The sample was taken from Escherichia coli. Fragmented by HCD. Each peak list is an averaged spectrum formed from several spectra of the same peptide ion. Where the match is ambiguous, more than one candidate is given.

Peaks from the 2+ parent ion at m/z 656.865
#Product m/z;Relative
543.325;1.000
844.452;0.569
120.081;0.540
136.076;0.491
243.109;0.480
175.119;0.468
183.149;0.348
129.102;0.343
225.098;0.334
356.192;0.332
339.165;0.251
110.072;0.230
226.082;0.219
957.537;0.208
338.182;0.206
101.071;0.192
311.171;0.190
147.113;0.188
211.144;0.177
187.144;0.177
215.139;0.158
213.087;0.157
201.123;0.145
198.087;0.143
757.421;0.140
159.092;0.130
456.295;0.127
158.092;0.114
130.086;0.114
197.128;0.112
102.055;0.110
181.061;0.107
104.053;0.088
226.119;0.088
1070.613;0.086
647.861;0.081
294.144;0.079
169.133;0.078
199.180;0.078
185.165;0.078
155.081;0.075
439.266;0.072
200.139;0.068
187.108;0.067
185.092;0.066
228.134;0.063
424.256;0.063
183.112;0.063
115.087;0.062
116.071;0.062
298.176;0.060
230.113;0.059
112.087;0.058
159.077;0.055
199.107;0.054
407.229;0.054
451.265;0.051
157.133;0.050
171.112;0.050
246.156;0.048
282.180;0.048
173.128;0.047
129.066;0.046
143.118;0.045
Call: QNLISVN(deam)SPIAR (confident)
Molecular formula: C56H97N17O19
Calculated mass: 1311.7147 Da
Matched intensity: 59%
Organism: Escherichia coli
Residues the ladder does not order: Q1-N2, V6-N7, P9-I10
Ions assigned:
a1 101.07
immonium R-NH3 112.09
y1-NH3 158.09
int. IS-CO 173.13
y1 175.12
int. IS-H2O 183.11
int. PI-CO 183.15
int. SP 185.09
int. SV 187.11
int. NL-CO 200.14
int. IS 201.12
int. PI 211.14
b2-H2O 225.10
b2-NH3 226.08
int. NL 228.13
b2 243.11
y2 246.16
int. PIA 282.18
int. SPI 298.18
b3-H2O 338.18
b3-NH3 339.17
b3 356.19
y4-NH3 439.27
b4-H2O 451.27
y4 456.30
y5 543.33
parent-H2O++ 647.86
y7 757.42
y8 844.45
y9 957.54
y10 1070.61